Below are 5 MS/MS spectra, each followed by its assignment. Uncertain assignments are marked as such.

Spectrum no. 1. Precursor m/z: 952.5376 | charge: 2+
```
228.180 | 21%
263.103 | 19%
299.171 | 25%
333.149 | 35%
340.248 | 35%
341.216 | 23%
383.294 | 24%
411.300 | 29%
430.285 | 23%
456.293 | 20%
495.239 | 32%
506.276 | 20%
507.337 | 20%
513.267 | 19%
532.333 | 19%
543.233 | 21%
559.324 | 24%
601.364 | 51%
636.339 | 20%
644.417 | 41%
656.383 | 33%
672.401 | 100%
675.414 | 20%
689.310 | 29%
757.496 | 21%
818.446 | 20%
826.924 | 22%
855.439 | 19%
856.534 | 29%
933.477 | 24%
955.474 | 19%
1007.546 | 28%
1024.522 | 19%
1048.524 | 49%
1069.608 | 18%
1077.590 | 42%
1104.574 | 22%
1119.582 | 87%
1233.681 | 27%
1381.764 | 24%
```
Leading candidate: ILLANFLAQTEALMKGK[+43.0058], probability 0.30; or ILLANFLAQTEALMK[+43.0058]GK, probability 0.05
Fragment annotation under the best match:
299.171	int(LAN)
411.300	b4
506.276	y4
507.337	b5-18
644.417	a6
672.401	b6
856.534	b8
1119.582	y10
1381.764	b13-17

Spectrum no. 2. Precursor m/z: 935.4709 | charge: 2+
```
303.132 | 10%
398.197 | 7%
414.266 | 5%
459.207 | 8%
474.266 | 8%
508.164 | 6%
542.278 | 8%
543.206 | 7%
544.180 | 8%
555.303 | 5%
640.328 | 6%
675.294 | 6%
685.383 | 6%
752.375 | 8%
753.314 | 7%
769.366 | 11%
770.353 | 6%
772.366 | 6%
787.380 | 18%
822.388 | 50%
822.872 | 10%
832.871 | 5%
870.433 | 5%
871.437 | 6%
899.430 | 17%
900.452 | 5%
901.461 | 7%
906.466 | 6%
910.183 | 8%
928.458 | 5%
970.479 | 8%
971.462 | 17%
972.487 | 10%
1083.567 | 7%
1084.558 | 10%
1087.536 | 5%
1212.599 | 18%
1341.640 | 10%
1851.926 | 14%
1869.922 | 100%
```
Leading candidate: LITNSEEIAFYN[+0.9840]GNKR, probability 0.70; or LITNSEEIAFYNGN[+0.9840]KR, probability 0.15
Fragment annotation under the best match:
303.132	int(TNS)
459.207	int(SEEI)
542.278	y9^2+
640.328	b6-18
752.375	y6
769.366	b7-18
770.353	b7-17
787.380	b7
822.388	y14^2+
870.433	y15-17^2+
899.430	y7
900.452	b8
970.479	y8
1083.567	y9
1212.599	y10
1341.640	y11
1869.922	p

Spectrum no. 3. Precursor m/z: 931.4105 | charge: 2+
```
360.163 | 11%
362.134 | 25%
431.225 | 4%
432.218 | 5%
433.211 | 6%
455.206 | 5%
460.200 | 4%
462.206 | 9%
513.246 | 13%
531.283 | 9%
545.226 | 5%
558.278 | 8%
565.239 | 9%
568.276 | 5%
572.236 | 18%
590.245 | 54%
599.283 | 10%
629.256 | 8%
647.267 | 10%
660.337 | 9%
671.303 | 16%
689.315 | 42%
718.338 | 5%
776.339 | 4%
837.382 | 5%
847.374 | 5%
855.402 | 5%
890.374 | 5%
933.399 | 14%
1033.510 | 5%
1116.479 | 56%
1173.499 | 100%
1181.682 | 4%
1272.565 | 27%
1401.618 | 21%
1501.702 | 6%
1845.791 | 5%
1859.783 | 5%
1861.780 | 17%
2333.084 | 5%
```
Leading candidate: TEMVEVGPEDDEVGAER, probability 0.99
Fragment annotation:
362.134	b3
432.218	y4
531.283	y5
572.236	b5-18
590.245	b5
660.337	y6
671.303	b6-18
689.315	b6
890.374	y8
1116.479	y10
1173.499	y11
1272.565	y12
1401.618	y13

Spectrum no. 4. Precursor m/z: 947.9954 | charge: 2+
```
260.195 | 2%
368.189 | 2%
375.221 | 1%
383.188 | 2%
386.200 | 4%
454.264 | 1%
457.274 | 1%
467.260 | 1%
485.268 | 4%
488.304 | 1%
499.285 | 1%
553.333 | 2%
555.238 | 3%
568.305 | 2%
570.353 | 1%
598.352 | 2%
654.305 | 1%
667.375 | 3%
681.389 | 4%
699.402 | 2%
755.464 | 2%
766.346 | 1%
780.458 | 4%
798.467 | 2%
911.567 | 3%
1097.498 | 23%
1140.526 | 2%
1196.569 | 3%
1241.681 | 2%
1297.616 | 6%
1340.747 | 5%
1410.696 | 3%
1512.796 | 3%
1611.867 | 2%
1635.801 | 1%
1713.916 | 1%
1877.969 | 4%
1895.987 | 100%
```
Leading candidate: Q[-17.0265]ATVGDVNTDRPGLLDLK, probability 0.40
Fragment annotation:
260.195	y2
375.221	y3
383.188	b4
488.304	y4
555.238	b6
654.305	b7
755.464	y7
911.567	y8
1140.526	b11
1241.681	y11
1340.747	y12
1512.796	y14
1611.867	y15
1635.801	b16

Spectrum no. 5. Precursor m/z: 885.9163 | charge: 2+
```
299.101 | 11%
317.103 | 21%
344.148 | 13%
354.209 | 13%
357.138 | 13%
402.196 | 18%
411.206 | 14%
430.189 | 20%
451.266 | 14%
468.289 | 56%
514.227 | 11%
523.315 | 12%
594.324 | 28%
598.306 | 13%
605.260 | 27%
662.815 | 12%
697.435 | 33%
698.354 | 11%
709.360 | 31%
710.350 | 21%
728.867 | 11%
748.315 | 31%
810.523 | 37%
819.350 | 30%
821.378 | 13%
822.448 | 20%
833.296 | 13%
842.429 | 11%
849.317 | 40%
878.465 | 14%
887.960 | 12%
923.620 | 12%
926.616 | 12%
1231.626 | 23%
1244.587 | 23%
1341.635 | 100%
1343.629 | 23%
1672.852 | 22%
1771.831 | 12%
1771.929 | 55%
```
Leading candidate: DSNIPGSDYIN[+0.9840]ANYVK, probability 0.85
Fragment annotation:
299.101	b3-18
317.103	b3
357.138	int(PGSD)
402.196	a4
430.189	b4
594.324	y5
662.815	y12-17^2+
709.360	y6
822.448	y7
1244.587	y11
1341.635	y12

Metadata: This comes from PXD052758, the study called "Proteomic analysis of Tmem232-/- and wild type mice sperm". Biological source: Mus musculus. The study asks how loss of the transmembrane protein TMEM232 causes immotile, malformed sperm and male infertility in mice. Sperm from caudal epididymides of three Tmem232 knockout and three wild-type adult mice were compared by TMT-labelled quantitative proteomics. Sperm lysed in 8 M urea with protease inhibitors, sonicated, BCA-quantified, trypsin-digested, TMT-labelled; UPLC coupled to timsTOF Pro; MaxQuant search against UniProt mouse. Digestion: trypsin. Spectra from timsTOF Pro. Charge deconvolution was applied to those fragments whose charge was readable.